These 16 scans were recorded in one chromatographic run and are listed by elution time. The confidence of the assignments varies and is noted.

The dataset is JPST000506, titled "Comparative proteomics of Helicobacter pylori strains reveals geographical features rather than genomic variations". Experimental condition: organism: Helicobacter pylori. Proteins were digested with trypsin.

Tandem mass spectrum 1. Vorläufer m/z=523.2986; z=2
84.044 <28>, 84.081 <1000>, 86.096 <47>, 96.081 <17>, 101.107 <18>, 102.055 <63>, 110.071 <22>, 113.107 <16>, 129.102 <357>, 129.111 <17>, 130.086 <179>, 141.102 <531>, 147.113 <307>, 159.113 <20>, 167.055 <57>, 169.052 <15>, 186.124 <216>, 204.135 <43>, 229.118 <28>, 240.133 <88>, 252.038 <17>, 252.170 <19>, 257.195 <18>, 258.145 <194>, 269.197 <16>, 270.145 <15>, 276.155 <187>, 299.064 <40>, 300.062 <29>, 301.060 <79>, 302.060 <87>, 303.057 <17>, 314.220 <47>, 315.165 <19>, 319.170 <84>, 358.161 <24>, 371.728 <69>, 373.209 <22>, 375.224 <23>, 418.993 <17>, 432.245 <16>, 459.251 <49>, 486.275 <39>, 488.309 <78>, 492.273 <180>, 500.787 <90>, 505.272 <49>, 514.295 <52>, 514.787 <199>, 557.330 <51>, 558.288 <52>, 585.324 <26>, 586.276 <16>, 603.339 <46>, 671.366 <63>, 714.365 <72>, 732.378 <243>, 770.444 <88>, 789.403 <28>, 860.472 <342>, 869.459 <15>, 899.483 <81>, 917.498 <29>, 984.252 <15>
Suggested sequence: (cam)-KKEDLVEK - low, 60%; or K(cam)KEDLVEK - very low, 15%
The fragments leave the site open.
Annotation under the best match: 147.11 y1 | 276.16 y2 | 375.22 y3 | 488.31 y4 | 603.34 y5 | 732.38 y6 | 860.47 y7 | 186.12 b1 | 314.22 b2 | 558.29 b4 | 671.37 b5 | 770.44 b6 | 899.48 b7 | 129.10 y1-H2O | 130.09 y1-NH3 | 258.15 y2-H2O | 585.32 y5-H2O | 714.37 y6-H2O | 514.30 parent-H2O^2 | 514.79 parent-NH3^2 | 229.12 int DL | 358.16 int EDL | 84.04 immonium E-H2O | 84.08 immonium K-NH3 | 86.10 immonium L/I | 101.11 immonium K | 102.06 immonium E

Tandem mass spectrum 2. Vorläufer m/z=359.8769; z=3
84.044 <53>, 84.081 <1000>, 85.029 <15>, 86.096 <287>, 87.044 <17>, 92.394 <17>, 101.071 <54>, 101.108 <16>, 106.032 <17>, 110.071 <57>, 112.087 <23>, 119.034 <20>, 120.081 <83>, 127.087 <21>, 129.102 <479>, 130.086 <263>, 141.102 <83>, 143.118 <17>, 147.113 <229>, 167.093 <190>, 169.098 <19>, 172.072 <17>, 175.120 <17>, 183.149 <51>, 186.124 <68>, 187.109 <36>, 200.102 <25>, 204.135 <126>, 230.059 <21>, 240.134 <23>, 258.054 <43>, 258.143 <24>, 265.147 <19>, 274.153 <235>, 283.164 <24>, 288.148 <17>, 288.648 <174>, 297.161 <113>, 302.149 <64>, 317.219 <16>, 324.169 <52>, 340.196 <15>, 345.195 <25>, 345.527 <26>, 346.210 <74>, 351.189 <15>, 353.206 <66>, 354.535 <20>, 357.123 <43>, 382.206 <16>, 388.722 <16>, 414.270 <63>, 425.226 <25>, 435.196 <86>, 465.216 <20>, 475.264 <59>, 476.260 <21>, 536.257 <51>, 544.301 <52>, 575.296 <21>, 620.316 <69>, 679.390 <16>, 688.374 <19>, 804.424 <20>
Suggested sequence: KGNVH(cam)APIGK - high, 90%
Molecular formula: C47H80N16O13; Backbone bonds with an ion: 8 of 9
Annotation: 147.11 y1 | 204.14 y2 | 317.22 y3 | 414.27 y4 | 679.39 y6 | 340.20 y6^2 | 475.26 y9^2 | 186.12 b2 | 297.16 b5^2 | 129.10 y1-H2O | 130.09 y1-NH3 | 187.11 y2-NH3 | 169.10 b2-NH3 | 382.21 b4-NH3 | 288.65 b5-NH3^2 | 324.17 b6-NH3^2 | 101.11 a1 | 476.26 int H(cam)API | 84.08 immonium K-NH3 | 86.10 immonium L/I | 110.07 immonium H

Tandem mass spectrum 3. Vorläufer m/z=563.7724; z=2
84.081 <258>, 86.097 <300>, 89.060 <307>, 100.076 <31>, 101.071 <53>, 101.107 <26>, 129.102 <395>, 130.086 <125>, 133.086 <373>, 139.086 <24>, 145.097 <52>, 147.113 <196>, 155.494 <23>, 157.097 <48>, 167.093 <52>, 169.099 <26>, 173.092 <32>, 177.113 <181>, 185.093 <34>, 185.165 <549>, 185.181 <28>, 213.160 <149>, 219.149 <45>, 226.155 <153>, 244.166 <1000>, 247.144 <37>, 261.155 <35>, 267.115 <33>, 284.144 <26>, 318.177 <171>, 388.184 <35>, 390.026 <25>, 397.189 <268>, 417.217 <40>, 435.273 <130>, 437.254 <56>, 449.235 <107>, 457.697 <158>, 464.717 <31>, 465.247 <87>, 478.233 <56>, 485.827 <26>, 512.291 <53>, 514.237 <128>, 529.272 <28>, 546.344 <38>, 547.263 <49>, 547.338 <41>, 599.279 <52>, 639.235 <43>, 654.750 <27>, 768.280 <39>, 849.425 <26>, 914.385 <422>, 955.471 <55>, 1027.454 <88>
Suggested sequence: VLGEEH(cam)EEK - very low, 35%; or VLGEEHEE(cam)K - very low, 15%; or VLGEEHE(cam)EK - very low, 10%
The fragments leave the site open.
Annotation under the best match: 147.11 y1 | 599.28 y4 | 914.39 y7 | 457.70 y7^2 | 514.24 y8^2 | 213.16 b2 | 129.10 y1-H2O | 130.09 y1-NH3 | 185.17 a2 | 84.08 immonium K-NH3 | 86.10 immonium L/I | 101.11 immonium K

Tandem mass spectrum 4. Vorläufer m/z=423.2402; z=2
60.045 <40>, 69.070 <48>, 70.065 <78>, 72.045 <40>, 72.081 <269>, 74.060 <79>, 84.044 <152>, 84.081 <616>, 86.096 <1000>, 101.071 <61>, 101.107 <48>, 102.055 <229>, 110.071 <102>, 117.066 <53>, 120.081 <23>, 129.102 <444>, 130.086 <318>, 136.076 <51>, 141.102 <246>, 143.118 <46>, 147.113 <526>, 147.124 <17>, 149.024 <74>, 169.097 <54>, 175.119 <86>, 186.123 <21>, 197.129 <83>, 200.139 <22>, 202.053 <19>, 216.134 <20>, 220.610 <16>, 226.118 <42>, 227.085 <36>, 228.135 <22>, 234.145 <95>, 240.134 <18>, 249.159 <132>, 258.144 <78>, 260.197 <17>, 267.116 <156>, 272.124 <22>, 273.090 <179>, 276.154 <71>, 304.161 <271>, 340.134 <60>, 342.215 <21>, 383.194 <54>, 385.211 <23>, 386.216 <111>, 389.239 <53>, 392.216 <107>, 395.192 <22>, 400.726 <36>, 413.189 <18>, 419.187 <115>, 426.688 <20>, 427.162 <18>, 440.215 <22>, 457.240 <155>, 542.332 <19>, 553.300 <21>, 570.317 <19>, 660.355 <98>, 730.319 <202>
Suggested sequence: unassigned

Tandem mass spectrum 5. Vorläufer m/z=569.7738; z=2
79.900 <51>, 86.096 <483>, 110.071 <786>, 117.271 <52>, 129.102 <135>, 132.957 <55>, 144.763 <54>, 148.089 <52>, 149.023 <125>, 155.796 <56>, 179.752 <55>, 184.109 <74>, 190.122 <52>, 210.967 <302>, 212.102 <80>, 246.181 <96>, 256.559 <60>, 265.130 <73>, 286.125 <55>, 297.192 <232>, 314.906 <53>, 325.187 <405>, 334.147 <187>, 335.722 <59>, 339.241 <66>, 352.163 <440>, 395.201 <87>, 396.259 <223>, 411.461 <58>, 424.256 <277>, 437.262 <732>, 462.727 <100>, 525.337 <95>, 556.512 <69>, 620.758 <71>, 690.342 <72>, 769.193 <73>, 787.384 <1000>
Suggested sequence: DVHPTH(cam)YGR - low, 60%
Annotation: 395.20 y3 | 690.34 y5 | 787.38 y6 | 462.73 y7^2 | 352.16 b3 | 334.15 b3-H2O | 110.07 immonium H

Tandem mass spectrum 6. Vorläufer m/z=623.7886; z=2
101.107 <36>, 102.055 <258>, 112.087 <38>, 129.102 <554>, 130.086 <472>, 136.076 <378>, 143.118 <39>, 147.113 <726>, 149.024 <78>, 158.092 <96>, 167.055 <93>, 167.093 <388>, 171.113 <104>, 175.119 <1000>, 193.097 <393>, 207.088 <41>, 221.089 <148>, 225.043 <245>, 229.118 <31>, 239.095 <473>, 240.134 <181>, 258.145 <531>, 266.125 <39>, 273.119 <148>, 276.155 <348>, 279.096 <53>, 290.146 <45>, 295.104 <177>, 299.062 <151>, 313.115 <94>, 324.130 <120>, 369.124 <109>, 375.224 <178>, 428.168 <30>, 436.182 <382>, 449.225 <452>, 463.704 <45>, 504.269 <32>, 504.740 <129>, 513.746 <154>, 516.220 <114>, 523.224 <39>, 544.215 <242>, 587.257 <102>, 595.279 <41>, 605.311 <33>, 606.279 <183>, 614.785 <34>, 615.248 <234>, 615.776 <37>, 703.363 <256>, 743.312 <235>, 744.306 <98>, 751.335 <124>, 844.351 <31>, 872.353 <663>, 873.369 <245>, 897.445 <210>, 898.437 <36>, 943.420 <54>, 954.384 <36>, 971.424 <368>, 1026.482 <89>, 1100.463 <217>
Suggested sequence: GYEH(cam)AQEVEK - moderate, 75%
Annotation: 147.11 y1 | 276.16 y2 | 375.22 y3 | 504.27 y4 | 703.36 y6 | 897.45 y7 | 449.23 y7^2 | 1026.48 y8 | 513.75 y8^2 | 595.28 y9^2 | 221.09 b2 | 544.22 b4 | 615.25 b5 | 743.31 b6 | 872.35 b7 | 971.42 b8 | 1100.46 b9 | 129.10 y1-H2O | 130.09 y1-NH3 | 258.15 y2-H2O | 504.74 y8-H2O^2 | 428.17 b7-NH3^2 | 193.10 a2 | 516.22 a4 | 587.26 a5 | 614.79 parent-H2O^2 | 229.12 int EV | 266.13 int H(cam)A | 324.13 int EH(cam) | 523.22 int EH(cam)AQ | 101.11 immonium K | 102.06 immonium E | 136.08 immonium Y

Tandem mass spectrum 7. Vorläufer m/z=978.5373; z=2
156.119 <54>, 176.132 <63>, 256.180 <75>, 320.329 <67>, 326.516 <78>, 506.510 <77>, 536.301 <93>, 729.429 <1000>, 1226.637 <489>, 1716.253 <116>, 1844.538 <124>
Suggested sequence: no confident match

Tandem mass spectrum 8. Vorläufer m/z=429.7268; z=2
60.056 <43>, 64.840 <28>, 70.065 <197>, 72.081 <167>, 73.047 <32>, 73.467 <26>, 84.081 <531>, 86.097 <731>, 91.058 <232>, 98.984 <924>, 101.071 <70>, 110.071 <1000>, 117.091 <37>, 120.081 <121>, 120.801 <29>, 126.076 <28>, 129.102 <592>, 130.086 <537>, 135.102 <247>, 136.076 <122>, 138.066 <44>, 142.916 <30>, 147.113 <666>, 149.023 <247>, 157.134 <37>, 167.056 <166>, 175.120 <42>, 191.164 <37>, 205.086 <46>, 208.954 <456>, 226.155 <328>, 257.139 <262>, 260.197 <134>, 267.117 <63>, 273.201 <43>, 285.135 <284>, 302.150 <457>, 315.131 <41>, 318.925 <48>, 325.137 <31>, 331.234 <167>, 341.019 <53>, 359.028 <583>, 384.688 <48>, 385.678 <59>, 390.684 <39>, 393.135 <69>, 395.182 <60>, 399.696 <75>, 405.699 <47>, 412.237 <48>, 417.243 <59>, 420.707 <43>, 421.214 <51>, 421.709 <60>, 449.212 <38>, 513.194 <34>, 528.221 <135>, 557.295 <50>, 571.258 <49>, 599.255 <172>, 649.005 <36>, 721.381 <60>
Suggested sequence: HFQN(deam)ALK - very high, 98%
Molecular formula: C39H59N11O11; Backbone bonds with an ion: 5 of 6
Annotation: 147.11 y1 | 260.20 y2 | 331.23 y3 | 721.38 y6 | 285.14 b2 | 528.22 b4 | 599.26 b5 | 129.10 y1-H2O | 130.09 y1-NH3 | 557.30 y5-NH3 | 395.18 b3-H2O | 257.14 a2 | 571.26 a5 | 421.21 parent-NH3^2 | 315.13 int QN(deam)A | 84.08 immonium K-NH3 | 86.10 immonium L/I | 101.07 immonium Q | 110.07 immonium H | 120.08 immonium F

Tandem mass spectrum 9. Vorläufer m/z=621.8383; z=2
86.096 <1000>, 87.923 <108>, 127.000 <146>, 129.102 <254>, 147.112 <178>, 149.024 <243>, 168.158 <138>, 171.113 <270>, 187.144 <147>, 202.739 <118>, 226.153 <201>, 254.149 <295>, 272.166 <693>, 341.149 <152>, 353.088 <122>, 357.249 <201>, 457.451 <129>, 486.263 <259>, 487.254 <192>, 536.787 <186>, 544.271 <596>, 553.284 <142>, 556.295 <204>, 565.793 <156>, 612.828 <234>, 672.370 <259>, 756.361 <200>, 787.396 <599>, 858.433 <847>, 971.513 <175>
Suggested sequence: IGTLADKPNE(cam)K - low, 50%; or IGTLADK(cam)PNEK - very low, 25%
The fragments leave the site open.
Annotation under the best match: 147.11 y1 | 544.27 y4 | 672.37 y5 | 787.40 y6 | 858.43 y7 | 971.51 y8 | 486.26 y8^2 | 536.79 y9^2 | 171.11 b2 | 272.17 b3 | 129.10 y1-H2O | 556.30 y10-H2O^2 | 254.15 b3-H2O | 612.83 parent-H2O^2 | 226.15 int KP | 86.10 immonium L/I

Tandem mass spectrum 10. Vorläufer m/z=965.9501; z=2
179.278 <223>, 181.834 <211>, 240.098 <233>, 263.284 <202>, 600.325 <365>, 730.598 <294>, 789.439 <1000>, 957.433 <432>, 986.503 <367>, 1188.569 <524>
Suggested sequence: TAEQQNASDAEVSH(cam)MKK - very low, 20%; or TAEQQNASDAEVSHMK(cam)K - very low, 10%; or TAEQQNASDAE(cam)VSHMKK - very low, 5%
The fragments leave the site open.
Annotation under the best match: 600.33 y4 | 986.50 y8 | 1188.57 y10 | 957.43 parent-NH3^2

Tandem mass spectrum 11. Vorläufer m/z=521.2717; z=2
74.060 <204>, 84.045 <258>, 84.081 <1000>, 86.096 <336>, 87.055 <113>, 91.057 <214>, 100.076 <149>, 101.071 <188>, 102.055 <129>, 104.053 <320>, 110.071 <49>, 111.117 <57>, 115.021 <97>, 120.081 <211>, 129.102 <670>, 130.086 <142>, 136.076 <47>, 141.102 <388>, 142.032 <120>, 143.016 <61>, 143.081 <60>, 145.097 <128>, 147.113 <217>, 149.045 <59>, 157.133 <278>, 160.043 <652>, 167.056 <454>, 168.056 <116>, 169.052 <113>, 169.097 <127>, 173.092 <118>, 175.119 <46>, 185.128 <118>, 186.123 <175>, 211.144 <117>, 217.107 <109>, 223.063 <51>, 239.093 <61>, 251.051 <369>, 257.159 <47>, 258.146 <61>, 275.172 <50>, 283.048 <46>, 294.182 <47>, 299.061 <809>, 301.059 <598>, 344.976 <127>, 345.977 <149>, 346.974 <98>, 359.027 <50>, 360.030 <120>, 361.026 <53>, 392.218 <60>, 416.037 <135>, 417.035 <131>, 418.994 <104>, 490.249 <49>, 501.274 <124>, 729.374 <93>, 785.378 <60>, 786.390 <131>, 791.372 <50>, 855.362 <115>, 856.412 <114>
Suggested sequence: K(cam)AAEYFQK - very low, 20%; or (cam)-KAAEYFQK - very low, 15%
The fragments leave the site open.
Annotation under the best match: 147.11 y1 | 275.17 y2 | 785.38 y6 | 856.41 y7 | 257.16 b2 | 129.10 y1-H2O | 130.09 y1-NH3 | 258.15 y2-NH3 | 84.05 immonium E-H2O | 84.08 immonium K-NH3 | 101.07 immonium Q | 102.06 immonium E | 120.08 immonium F | 136.08 immonium Y

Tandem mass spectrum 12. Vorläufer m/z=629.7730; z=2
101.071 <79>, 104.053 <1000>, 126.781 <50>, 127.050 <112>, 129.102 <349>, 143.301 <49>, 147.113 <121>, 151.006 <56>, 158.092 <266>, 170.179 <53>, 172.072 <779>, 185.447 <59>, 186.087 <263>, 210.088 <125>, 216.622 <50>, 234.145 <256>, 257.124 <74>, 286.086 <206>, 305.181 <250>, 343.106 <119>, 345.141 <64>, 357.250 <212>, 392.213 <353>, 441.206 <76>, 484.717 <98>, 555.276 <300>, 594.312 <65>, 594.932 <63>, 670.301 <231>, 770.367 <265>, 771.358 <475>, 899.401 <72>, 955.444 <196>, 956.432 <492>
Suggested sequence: GNMGQTN(deam)YSASK - high, 95%
Molecular formula: C50H79N15O21S; Backbone bonds with an ion: 10 of 11
Annotation: 147.11 y1 | 234.15 y2 | 305.18 y3 | 392.21 y4 | 555.28 y5 | 670.30 y6 | 771.36 y7 | 899.40 y8 | 956.43 y9 | 172.07 b2 | 129.10 y1-H2O | 441.21 y8-H2O^2 | 286.09 b3-NH3 | 343.11 b4-NH3 | 158.09 int GQ-CO | 186.09 int GQ | 345.14 int QTN(deam) | 101.07 immonium Q | 104.05 immonium M

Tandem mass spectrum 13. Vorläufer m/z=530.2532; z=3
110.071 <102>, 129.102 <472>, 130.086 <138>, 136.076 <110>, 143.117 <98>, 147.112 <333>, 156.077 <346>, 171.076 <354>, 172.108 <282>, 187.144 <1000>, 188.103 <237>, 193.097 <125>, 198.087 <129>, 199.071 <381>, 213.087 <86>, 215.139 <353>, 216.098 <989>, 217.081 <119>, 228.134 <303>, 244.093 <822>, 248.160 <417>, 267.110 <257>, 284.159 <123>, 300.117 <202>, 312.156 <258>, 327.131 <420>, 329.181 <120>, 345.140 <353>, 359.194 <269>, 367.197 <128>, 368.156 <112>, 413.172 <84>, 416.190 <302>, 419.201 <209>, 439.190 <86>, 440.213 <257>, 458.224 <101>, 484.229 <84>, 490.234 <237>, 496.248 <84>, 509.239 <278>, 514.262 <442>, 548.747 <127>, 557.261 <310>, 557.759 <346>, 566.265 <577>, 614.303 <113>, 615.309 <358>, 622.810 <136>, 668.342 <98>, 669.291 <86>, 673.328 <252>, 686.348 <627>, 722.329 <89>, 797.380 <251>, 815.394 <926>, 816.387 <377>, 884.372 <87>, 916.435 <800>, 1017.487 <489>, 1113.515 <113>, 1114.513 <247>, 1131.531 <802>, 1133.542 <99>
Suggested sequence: (cam)-ADTINTTEATHETK - moderate, 65%; or AD(cam)TINTTEATHETK - very low, 5%
The fragments leave the site open.
Annotation under the best match: 147.11 y1 | 248.16 y2 | 514.26 y4 | 615.31 y5 | 686.35 y6 | 815.39 y7 | 916.44 y8 | 1017.49 y9 | 509.24 y9^2 | 1131.53 y10 | 566.27 y10^2 | 622.81 y11^2 | 244.09 b2 | 345.14 b3 | 458.22 b4 | 129.10 y1-H2O | 130.09 y1-NH3 | 359.19 y3-H2O | 496.25 y4-H2O | 668.34 y6-H2O | 797.38 y7-H2O | 1113.52 y10-H2O | 1114.51 y10-NH3 | 557.26 y10-H2O^2 | 557.76 y10-NH3^2 | 614.30 y11-NH3^2 | 722.33 y13-NH3^2 | 327.13 b3-H2O | 440.21 b4-H2O | 216.10 a2 | 187.14 int TI-CO | 199.07 int DT-H2O | 215.14 int TI | 217.08 int DT | 228.13 int IN | 267.11 int HE | 329.18 int TIN | 368.16 int THE | 110.07 immonium H

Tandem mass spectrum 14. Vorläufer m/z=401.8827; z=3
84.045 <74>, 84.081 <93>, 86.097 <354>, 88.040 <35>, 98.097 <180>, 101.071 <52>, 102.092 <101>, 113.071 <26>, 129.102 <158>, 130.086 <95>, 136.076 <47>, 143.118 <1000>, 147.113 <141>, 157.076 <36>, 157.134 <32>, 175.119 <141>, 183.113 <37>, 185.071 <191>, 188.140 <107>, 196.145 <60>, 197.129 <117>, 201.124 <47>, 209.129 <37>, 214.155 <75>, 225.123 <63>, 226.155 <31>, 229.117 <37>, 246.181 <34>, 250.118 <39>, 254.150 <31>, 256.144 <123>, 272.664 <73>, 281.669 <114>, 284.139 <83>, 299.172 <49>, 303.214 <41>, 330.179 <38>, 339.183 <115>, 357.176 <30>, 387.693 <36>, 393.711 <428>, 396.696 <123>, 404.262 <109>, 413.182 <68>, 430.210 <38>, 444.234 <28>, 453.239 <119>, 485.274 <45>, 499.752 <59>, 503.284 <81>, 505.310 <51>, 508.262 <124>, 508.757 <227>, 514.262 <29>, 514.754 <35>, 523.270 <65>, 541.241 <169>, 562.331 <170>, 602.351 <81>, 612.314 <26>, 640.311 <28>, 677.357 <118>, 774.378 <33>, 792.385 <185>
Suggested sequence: (cam)-IQLDDGTTKR - moderate, 75%
Annotation: 175.12 y1 | 303.21 y2 | 404.26 y3 | 505.31 y4 | 562.33 y5 | 281.67 y5^2 | 677.36 y6 | 339.18 y6^2 | 792.39 y7 | 396.70 y7^2 | 453.24 y8^2 | 299.17 b2 | 272.66 y5-H2O^2 | 330.18 y6-H2O^2 | 774.38 y7-H2O | 387.69 y7-H2O^2 | 444.23 y8-H2O^2 | 508.26 y9-H2O^2 | 508.76 y9-NH3^2 | 143.12 a1 | 201.12 int LD-CO | 229.12 int LD | 357.18 int QLD | 84.05 immonium Q-NH3 | 84.08 immonium K-NH3 | 86.10 immonium L/I | 88.04 immonium D | 101.07 immonium Q

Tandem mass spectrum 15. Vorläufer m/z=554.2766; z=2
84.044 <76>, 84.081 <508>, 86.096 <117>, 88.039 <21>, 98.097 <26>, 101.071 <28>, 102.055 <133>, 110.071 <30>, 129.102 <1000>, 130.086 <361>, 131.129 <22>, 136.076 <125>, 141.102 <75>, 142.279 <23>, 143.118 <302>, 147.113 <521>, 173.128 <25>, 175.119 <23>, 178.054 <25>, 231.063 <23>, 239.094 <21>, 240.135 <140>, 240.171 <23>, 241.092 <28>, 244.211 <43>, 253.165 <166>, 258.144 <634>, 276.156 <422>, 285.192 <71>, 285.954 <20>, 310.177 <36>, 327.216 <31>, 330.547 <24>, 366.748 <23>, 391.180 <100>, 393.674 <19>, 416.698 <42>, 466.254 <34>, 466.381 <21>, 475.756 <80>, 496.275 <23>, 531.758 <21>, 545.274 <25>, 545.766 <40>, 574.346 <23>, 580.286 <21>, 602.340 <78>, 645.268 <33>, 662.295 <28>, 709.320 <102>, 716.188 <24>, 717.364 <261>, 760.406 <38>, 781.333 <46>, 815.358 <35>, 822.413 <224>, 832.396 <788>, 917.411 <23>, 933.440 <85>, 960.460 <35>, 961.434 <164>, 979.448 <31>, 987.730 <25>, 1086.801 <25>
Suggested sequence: (cam)-IRFQDDEK - moderate, 70%
Annotation: 147.11 y1 | 276.16 y2 | 391.18 y3 | 781.33 y6 | 327.22 b2 | 602.34 b4 | 717.36 b5 | 832.40 b6 | 416.70 b6^2 | 961.43 b7 | 129.10 y1-H2O | 130.09 y1-NH3 | 258.14 y2-H2O | 815.36 b6-NH3 | 143.12 a1 | 574.35 a4 | 933.44 a7 | 545.27 parent-H2O^2 | 545.77 parent-NH3^2 | 231.06 int DD | 84.04 immonium E-H2O | 84.08 immonium K-NH3 | 86.10 immonium L/I | 88.04 immonium D | 101.07 immonium Q | 102.06 immonium E

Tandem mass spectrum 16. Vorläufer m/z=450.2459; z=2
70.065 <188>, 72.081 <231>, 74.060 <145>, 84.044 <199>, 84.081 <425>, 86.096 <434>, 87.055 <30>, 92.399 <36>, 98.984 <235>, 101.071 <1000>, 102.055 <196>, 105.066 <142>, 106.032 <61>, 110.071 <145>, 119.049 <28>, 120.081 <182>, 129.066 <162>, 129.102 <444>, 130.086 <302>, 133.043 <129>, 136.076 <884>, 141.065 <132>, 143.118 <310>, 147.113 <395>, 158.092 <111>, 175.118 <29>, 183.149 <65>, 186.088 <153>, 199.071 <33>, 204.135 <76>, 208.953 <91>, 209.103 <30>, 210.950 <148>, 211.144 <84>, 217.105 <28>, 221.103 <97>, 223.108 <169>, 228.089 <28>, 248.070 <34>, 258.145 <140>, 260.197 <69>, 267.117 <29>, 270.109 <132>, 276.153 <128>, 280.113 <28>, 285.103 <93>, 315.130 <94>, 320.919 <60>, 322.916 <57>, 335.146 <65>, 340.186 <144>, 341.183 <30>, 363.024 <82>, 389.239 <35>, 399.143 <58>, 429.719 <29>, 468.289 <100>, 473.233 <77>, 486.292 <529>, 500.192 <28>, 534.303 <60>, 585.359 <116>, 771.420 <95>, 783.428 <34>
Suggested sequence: (cam)-AGEVPLEK - moderate, 80%; or AGE(cam)VPLEK - very low, 5%
The fragments leave the site open.
Annotation under the best match: 147.11 y1 | 276.15 y2 | 389.24 y3 | 486.29 y4 | 585.36 y5 | 771.42 y7 | 129.07 b1 | 186.09 b2 | 315.13 b3 | 129.10 y1-H2O | 130.09 y1-NH3 | 258.15 y2-H2O | 101.07 a1 | 158.09 a2 | 183.15 int PL-CO | 211.14 int PL | 340.19 int PLE | 70.07 immonium P | 72.08 immonium V | 84.04 immonium E-H2O | 84.08 immonium K-NH3 | 86.10 immonium L/I | 102.06 immonium E